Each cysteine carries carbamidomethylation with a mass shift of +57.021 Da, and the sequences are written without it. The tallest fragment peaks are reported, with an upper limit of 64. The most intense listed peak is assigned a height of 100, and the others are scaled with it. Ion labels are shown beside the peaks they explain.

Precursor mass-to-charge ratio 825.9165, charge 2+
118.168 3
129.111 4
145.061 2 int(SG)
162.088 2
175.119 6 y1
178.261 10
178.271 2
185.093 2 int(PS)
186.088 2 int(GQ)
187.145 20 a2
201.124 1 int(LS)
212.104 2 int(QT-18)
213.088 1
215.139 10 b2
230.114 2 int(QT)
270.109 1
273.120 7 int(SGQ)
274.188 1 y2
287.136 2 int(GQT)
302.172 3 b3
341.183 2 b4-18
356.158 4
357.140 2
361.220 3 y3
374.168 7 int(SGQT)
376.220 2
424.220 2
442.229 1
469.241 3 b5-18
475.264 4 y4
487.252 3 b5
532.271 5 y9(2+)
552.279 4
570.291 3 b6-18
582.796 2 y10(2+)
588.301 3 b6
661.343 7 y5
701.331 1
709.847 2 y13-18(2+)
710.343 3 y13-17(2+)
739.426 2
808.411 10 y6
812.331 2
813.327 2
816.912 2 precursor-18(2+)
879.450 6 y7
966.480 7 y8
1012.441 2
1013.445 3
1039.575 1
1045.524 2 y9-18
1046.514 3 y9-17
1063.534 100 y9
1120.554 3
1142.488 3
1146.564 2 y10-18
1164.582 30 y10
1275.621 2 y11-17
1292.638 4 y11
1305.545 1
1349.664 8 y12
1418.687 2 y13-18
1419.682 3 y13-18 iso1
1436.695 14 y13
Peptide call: TLSGQTPSAFWNSVR, very high
PTMs: none
Calculated monoisotopic mass: 1649.8162 Da
Mass error: +1.4 ppm
Intensity explained: 83%
Protein: Methionine synthase (metH, Q2K667)
Order not shown by the fragments: T1-L2

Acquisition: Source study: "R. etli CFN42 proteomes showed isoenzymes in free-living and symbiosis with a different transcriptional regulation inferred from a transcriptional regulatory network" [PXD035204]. The material is from Rhizobium etli CFN 42. Sample conditions: strain: CFN42; material: free-living cells; setting: free-living culture; time: 6 h growth; medium: minimal medium with ammonium chloride and succinate. The peptides result from digestion with trypsin. The measurements used LTQ as the mass spectrometer and HCD for fragmentation.